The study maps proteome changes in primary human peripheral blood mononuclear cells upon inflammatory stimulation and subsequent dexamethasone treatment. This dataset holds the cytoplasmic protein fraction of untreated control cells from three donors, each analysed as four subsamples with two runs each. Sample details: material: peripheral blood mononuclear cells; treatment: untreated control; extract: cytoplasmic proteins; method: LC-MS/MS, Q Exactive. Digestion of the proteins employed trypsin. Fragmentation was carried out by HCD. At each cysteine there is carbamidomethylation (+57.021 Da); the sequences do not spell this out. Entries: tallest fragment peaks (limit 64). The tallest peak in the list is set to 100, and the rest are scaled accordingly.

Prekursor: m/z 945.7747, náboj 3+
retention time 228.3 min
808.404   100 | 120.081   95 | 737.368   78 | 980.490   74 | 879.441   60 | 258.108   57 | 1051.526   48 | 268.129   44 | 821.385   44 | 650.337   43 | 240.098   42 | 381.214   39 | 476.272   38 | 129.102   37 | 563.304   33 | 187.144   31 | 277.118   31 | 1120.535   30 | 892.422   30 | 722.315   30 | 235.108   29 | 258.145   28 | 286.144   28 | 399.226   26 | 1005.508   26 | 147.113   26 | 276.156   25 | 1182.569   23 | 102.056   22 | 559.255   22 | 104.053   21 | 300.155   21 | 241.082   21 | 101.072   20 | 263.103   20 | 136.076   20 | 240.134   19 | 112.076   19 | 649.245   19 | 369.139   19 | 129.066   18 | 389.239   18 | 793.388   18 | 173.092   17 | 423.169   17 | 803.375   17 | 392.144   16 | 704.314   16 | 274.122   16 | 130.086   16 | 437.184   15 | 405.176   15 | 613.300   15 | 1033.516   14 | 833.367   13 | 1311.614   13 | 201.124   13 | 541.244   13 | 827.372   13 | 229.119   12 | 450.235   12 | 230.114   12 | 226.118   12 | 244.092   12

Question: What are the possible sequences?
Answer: (+42.01)-EKLCYVALDFENEMATAASSSSLEK 85%; EK(+42.01)LCYVALDFENEMATAASSSSLEK 10%
The site of the modification is ambiguous.

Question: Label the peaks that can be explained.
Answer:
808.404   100 [y8] | 120.081   95 [Imm-F] | 737.368   78 [y7] | 980.490   74 [y10] | 879.441   60 [y9] | 258.108   57 [unassigned] | 1051.526   48 [y11] | 268.129   44 [unassigned] | 821.385   44 [unassigned] | 650.337   43 [y6] | 240.098   42 [unassigned] | 381.214   39 [unassigned] | 476.272   38 [y4] | 129.102   37 [y1-H2O] | 563.304   33 [y5] | 187.144   31 [unassigned] | 277.118   31 [int FE] | 1120.535   30 [unassigned] | 892.422   30 [unassigned] | 722.315   30 [unassigned] | 235.108   29 [int DF-CO] | 258.145   28 [y2-H2O] | 286.144   28 [unassigned] | 399.226   26 [int VALD] | 1005.508   26 [unassigned] | 147.113   26 [y1] | 276.156   25 [y2] | 1182.569   23 [y12] | 102.056   22 [Imm-E] | 559.255   22 [unassigned] | 104.053   21 [Imm-M] | 300.155   21 [b2] | 241.082   21 [unassigned] | 101.072   20 [unassigned] | 263.103   20 [int DF] | 136.076   20 [Imm-Y] | 240.134   19 [unassigned] | 112.076   19 [unassigned] | 649.245   19 [unassigned] | 369.139   19 [unassigned] | 129.066   18 [unassigned] | 389.239   18 [y3] | 793.388   18 [unassigned] | 173.092   17 [int AT] | 423.169   17 [int CYV] | 803.375   17 [unassigned] | 392.144   16 [int DFE] | 704.314   16 [unassigned] | 274.122   16 [int LC] | 130.086   16 [y1-NH3] | 437.184   15 [int LCY] | 405.176   15 [unassigned] | 613.300   15 [unassigned] | 1033.516   14 [y11-H2O] | 833.367   13 [unassigned] | 1311.614   13 [y13] | 201.124   13 [int SL] | 541.244   13 [unassigned] | 827.372   13 [b13²⁺] | 229.119   12 [int LD] | 450.235   12 [unassigned] | 230.114   12 [int AAS] | 226.118   12 [unassigned] | 244.092   12 [int EN]

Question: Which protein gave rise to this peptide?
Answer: Actin, alpha skeletal muscle (ACTA1, P68133), residues 216 to 240 (shared; other genes: 3).

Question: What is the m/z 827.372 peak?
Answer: mz=827.372; ion=b13²⁺; description=the first 13 residues (EKLCYVALDFENE), charge 2+

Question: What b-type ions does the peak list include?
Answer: b2 and b13.

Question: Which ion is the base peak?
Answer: m/z 808.404 corresponds to y8, i.e. the last 8 residues (ASSSSLEK), charge 1+.